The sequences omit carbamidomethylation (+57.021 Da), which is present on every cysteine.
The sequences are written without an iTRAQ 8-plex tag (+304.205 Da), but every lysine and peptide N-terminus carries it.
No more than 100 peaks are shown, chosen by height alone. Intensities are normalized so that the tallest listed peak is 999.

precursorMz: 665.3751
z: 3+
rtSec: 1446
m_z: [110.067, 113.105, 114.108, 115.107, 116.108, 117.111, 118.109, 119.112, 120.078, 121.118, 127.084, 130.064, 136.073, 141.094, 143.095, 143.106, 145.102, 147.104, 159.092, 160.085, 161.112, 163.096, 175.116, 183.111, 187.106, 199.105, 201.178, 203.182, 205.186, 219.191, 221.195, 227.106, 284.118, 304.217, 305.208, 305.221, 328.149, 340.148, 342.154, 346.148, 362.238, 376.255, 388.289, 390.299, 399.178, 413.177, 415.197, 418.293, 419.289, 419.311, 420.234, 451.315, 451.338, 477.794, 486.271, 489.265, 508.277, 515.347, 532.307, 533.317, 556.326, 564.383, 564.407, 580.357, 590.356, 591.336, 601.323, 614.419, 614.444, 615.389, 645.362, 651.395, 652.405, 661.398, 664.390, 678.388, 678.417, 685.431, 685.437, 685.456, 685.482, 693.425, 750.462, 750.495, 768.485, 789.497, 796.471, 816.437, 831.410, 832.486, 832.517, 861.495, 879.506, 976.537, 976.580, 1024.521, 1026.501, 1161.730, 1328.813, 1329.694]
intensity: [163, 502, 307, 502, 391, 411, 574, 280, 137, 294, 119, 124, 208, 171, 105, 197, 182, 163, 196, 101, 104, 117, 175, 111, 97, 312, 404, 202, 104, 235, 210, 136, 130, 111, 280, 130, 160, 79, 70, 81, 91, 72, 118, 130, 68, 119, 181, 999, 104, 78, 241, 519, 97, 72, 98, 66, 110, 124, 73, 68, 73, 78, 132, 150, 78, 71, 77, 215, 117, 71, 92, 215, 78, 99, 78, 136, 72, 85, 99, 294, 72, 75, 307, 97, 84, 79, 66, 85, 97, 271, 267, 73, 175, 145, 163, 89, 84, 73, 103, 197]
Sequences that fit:
1) LPVAM[+15.9949]VSPEGELK - confident, 99%
Molecular formula: C75[13C]14H152N20[15N]2O26S
Theoretical neutral mass: 1993.1379 Da
Precursor mass error: -17.3 ppm
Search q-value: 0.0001
Precursor neutral mass: 1993.103 Da
Residues the ladder does not order: G10-E11
Ions assigned: tag reporter (113.105) | tag reporter (114.108) | tag reporter (115.107) | tag reporter (116.108) | tag reporter (117.111) | tag reporter (118.109) | tag reporter (119.112) | tag reporter (121.118) | a1 (390.299) | int PVAM[+15.9949] (415.197) | b1 (418.293) | y1 (451.315) | b2 (515.347) | y7(2+) (532.307) | y2 (564.407) | b3 (614.419) | b4 (685.456) | y4 (750.462) | b5-CH4SO (768.485) | b5 (832.486) | y5-H2O (861.495) | y5 (879.506) | y6 (976.580)

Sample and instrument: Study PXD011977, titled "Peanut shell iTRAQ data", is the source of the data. Sample organism: Arachis hypogaea. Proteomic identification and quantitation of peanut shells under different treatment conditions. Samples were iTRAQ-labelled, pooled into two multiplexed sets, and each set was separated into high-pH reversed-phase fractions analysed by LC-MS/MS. Sample details: run type: fraction series; material: shell; extract: high-pH reversed-phase peptide fraction; itraq channels: mixed treatment conditions. The digest was prepared with trypsin. Measurements were performed with TripleTOF 5600 as the instrument.